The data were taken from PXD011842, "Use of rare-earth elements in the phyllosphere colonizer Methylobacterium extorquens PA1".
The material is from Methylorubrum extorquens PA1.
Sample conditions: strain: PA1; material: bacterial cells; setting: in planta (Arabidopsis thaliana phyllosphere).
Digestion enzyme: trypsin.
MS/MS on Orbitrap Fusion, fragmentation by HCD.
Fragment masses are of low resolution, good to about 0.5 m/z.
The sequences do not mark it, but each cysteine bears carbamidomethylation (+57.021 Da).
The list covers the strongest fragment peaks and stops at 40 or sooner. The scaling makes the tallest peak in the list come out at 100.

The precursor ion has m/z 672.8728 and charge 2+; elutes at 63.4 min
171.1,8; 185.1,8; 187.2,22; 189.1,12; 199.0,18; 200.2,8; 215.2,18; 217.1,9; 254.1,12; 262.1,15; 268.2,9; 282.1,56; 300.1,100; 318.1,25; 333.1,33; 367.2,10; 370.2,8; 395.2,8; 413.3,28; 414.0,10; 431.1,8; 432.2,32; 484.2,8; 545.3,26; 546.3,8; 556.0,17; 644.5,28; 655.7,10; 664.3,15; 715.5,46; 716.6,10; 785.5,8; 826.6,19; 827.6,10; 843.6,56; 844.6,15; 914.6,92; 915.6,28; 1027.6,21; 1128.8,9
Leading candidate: DTTLAQAVIVADK [confident, 99%]
Modified residues: none
Precursor error: +1.0 ppm
Matched intensity: 73%
Bonds covered: 10 of 12
Protein match: Phosphate-specific transport system accessory protein PhoU (phoU, A0A1S1P8I1)
Location: 42-54
Taxon: Methylorubrum extorquens
Ions assigned: [(262.1, "y2"), (333.1, "y3"), (432.2, "y4"), (545.3, "y5"), (644.5, "y6"), (715.5, "y7"), (843.6, "y8"), (914.6, "y9"), (1027.6, "y10"), (1128.8, "y11"), (217.1, "b2"), (318.1, "b3"), (431.1, "b4"), (556.0, "y11-H2O++"), (199.0, "b2-H2O"), (300.1, "b3-H2O"), (484.2, "b5-H2O"), (189.1, "a2"), (413.3, "b4-H2O or y8-H2O++"), (546.3, "y5 isotope"), (716.6, "y7 isotope"), (844.6, "y8 isotope"), (915.6, "y9 isotope")]